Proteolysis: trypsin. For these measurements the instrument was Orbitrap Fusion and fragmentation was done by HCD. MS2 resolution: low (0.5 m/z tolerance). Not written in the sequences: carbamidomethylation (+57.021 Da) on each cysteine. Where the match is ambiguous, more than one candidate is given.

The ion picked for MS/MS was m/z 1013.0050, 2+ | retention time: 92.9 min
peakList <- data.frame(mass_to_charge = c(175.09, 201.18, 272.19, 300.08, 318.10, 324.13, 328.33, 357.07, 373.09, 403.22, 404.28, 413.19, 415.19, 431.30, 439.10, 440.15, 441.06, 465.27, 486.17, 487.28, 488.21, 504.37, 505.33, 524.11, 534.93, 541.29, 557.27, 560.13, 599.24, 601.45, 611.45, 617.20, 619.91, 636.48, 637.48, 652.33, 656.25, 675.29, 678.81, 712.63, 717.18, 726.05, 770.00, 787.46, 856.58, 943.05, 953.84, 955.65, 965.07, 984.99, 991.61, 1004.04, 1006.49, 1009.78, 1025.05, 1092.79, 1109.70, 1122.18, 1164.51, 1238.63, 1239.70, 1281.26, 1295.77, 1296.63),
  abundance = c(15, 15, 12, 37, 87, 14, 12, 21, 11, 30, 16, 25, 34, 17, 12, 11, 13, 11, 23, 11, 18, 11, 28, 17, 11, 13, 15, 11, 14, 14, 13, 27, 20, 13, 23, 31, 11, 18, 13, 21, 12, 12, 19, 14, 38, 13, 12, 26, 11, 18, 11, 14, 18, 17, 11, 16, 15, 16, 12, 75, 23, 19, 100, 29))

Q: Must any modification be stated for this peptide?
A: Nope.

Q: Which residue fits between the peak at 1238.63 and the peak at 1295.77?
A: Measured gap 57.14 versus residue mass 57.02: a match to glycine (G).

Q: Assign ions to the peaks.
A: 404.28 is y4; 505.33 is y5; 652.33 is y6; 856.58 is y8; 955.65 is y9; 1238.63 is y12; 619.91 is y12++; 1295.77 is y13; 318.10 is b3; 431.30 is b4; 488.21 is b5; 617.20 is b6; 787.46 is b8; 300.08 is b3-H2O; 413.19 is b4-H2O; 599.24 is b6-H2O; 175.09 is a2; 403.22 is a4; 1004.04 is precursor-H2O++; 1239.70 is y12 isotope; 1296.63 is y13 isotope

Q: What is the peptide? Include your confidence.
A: MADIGELGPGEVGFFTGSIK
Confidence: secure